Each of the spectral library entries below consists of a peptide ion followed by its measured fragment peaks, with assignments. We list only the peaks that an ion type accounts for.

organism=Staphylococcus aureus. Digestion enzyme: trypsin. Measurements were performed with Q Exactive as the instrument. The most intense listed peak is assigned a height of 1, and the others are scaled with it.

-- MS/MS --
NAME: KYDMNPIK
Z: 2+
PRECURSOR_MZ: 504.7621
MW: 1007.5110
• 129.102	0.62 = y1-H2O
• 130.086	0.15 = y1-NH3
• 136.075	0.18 = Y immonium
• 147.113	0.34 = y1
• 260.197	0.08 = y2
• 292.164	0.06 = b2
• 357.250	0.42 = y3
• 471.293	0.10 = y4
• 524.181	0.13 = internal YDMN
• 538.231	0.10 = b4
• 602.331	0.29 = y5
• 635.248	0.82 = b5-NH3
• 652.275	0.57 = b5
• 700.333	0.06 = y6-NH3
• 717.359	0.54 = y6
• 749.325	0.11 = b6
• 862.412	0.08 = b7
• 880.421	1.00 = y7
Assignment confidence: 0.99

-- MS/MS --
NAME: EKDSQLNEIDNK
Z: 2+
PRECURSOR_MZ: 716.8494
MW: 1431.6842
• 129.102	0.74 = y1-H2O
• 147.112	0.12 = y1
• 240.134	0.63 = b2-H2O
• 244.129	0.27 = y2-NH3
• 261.155	1.00 = y2
• 359.155	0.14 = y3-NH3
• 373.172	0.17 = b3
• 376.182	0.61 = y3
• 470.259	0.12 = internal LNEI
• 489.265	0.32 = y4
• 570.251	0.11 = b5-H2O
• 579.279	0.10 = y10-H2O(2+)
• 588.263	0.11 = b5
• 618.309	0.24 = y5
• 652.327	0.34 = y11(2+)
• 732.350	0.65 = y6
• 845.434	0.47 = y7
• 944.434	0.17 = b8
• 973.499	0.24 = y8
• 1060.524	0.59 = y9
• 1154.530	0.27 = b10-H2O
• 1172.542	0.27 = b10
• 1175.552	0.80 = y10
• 1286.593	0.12 = b11
Assignment confidence: 0.99

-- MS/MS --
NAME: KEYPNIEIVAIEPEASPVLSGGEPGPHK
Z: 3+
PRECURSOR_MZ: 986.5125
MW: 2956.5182
• 169.133	0.08 = internal PV-CO
• 197.128	0.08 = internal PV
• 199.107	0.06 = internal EP-CO
• 227.102	0.17 = internal EP
• 243.133	0.05 = internal IE
• 298.138	0.19 = internal PEA
• 310.212	0.05 = internal PVL
• 325.186	0.05 = internal PNI
• 357.176	0.04 = internal NIE
• 381.224	0.05 = y3
• 385.170	0.17 = internal PEAS
• 421.207	0.09 = b3
• 454.230	0.05 = internal PNIE
• 535.297	0.52 = y5
• 567.311	0.09 = internal PNIEI
• 631.329	0.10 = y13(2+)
• 666.379	0.05 = internal PNIEIV
• 721.361	0.05 = y7
• 745.386	0.08 = b6
• 778.381	0.17 = y8
• 865.412	0.40 = y9
• 874.425	0.14 = b7
• 978.500	0.27 = y10
• 1077.566	0.07 = y11
• 1086.582	0.45 = b9
• 1157.617	0.47 = b10
• 1174.618	1.00 = y12
• 1261.650	0.22 = y13
• 1270.700	0.33 = b11
• 1332.687	0.09 = y14
• 1399.741	0.40 = b12
• 1461.717	0.05 = y15
• 1540.769	0.04 = y16-H2O
• 1558.781	0.74 = y16
• 1669.813	0.06 = y17-H2O
Assignment confidence: 0.99

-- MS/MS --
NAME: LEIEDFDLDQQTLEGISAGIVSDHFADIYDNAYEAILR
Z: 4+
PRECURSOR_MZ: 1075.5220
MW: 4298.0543
• 175.118	0.15 = y1
• 215.138	0.32 = a2
• 243.133	0.86 = b2
• 358.160	0.17 = internal IED
• 472.323	0.19 = y4
• 485.260	0.20 = b4
• 601.364	0.26 = y5
• 747.354	0.21 = b6
• 764.427	0.67 = y6
• 862.381	0.34 = b7
• 949.505	0.57 = y8
• 975.469	0.24 = b8
• 1064.531	0.56 = y9
• 1090.491	0.17 = b9
• 1227.601	0.50 = y10
• 1340.668	0.18 = y11
• 1370.165	0.22 = y25(2+)
• 1447.659	0.30 = b12
• 1455.698	0.26 = y12
• 1526.747	0.19 = y13
• 2282.109	0.77 = y20
• 2440.175	1.00 = y22
• 2553.260	0.16 = y23
• 2554.257	0.35 = y23 isotope
• 2610.291	0.54 = y24
• 2721.317	0.18 = y25-H2O
• 2953.441	0.18 = y27
Assignment confidence: 0.99

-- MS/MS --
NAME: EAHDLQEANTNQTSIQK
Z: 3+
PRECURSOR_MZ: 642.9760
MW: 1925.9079
• 147.112	0.20 = y1
• 216.098	0.16 = internal NT
• 257.160	0.16 = y2-H2O
• 258.144	0.41 = y2-NH3
• 275.171	0.32 = y2
• 320.135	0.17 = b3-H2O
• 403.178	0.17 = b7-H2O(2+)
• 435.161	0.47 = b4-H2O
• 453.171	0.27 = b4
• 475.288	0.47 = y4
• 548.245	0.35 = b5-H2O
• 566.255	0.36 = b5
• 576.334	0.89 = y5
• 687.366	0.25 = y6-NH3
• 694.312	0.94 = b6
• 704.392	0.41 = y6
• 805.346	0.46 = b7-H2O
• 818.435	0.97 = y7
• 823.355	1.00 = b7
• 876.384	0.23 = b8-H2O
• 894.394	0.50 = b8
• 902.457	0.22 = y8-NH3
• 919.483	0.65 = y8
• 1008.438	0.36 = b9
• 1016.509	0.24 = y9-NH3
• 1033.527	0.62 = y9
• 1104.564	0.16 = y10
Assignment confidence: 0.99